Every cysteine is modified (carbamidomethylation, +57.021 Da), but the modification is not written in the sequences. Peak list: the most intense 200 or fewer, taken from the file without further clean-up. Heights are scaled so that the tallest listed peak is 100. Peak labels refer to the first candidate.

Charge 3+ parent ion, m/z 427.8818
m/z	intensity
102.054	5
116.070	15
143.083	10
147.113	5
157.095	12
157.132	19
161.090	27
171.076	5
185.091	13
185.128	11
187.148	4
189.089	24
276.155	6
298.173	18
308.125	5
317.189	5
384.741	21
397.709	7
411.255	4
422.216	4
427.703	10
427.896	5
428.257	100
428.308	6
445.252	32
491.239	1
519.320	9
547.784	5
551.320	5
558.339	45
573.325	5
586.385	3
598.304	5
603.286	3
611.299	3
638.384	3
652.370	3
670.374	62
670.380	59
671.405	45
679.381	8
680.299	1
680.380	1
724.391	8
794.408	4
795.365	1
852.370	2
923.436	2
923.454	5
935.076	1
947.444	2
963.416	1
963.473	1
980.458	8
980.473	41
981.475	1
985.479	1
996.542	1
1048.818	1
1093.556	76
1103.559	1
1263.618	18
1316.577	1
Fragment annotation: 147.113: y1+, 161.090: a2+, 171.076: b2-H2O+, 189.089: b2+, 276.155: y2+, 397.709: y6++, 422.216: p-NH3+++, 551.320: y4+, 679.381: y5+, 680.380: y5+ 13C, 794.408: y6+, 923.454: y7+, 980.473: y8+, 981.475: y8+ 13C, 1093.556: y9+
Interpretation: STLGEDQFKEK
Probability: 99%
Runners-up: none
Modifications: none
Monoisotopic mass: 1280.6248 Da
Error: -1.0 ppm
Share of listed intensity explained: 27%
Order not shown by the fragments: S1-T2, F8-K9

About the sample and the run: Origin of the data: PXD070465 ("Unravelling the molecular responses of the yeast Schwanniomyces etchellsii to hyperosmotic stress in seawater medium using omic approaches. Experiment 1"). Sample conditions: organism: Schwanniomyces etchellsii; strain: CECT 11406; material: yeast cells. The protein sample was treated with trypsin for digestion. Data acquired on TripleTOF 6600+.